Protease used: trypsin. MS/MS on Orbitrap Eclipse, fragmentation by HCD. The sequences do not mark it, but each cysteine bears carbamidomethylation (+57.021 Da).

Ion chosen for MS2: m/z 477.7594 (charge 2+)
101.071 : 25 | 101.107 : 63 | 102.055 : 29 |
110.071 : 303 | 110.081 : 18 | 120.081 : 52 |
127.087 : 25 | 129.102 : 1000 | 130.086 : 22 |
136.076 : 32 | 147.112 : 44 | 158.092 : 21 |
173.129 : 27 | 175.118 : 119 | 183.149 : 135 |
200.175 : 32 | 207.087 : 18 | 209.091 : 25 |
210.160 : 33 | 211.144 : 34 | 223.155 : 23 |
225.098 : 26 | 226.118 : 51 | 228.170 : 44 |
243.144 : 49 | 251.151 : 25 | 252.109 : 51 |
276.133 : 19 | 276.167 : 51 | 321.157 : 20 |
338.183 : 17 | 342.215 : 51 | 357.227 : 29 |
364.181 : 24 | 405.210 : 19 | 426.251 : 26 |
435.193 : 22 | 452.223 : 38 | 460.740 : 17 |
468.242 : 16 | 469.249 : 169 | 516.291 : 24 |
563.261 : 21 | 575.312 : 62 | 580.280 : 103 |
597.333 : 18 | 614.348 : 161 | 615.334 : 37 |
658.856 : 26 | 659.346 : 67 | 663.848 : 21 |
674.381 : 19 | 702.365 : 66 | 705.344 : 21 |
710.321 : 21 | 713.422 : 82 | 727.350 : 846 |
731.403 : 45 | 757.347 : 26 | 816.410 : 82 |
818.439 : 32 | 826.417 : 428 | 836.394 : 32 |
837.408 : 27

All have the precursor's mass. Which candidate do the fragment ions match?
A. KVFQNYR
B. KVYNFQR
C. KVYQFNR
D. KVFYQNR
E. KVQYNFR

Answer: A
b and y ions matched to peaks: 8 for A, 5 for B, 5 for C, 6 for D and 5 for E.

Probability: 0.99
Identified fragments:
101.071 immonium Q
101.107 a1
120.081 immonium F
136.076 immonium Y
158.092 y1-NH3
175.118 y1
200.175 a2
210.160 b2-H2O
211.144 b2-NH3
228.170 b2
243.144 b4-H2O 2+
276.133 internal FQ
321.157 y2-NH3
338.183 y2
357.227 b3-H2O
364.181 y5 2+
435.193 y3-NH3
452.223 y3
469.249 parent-NH3 2+
580.280 y4
710.321 y5-NH3
727.350 y5
826.417 y6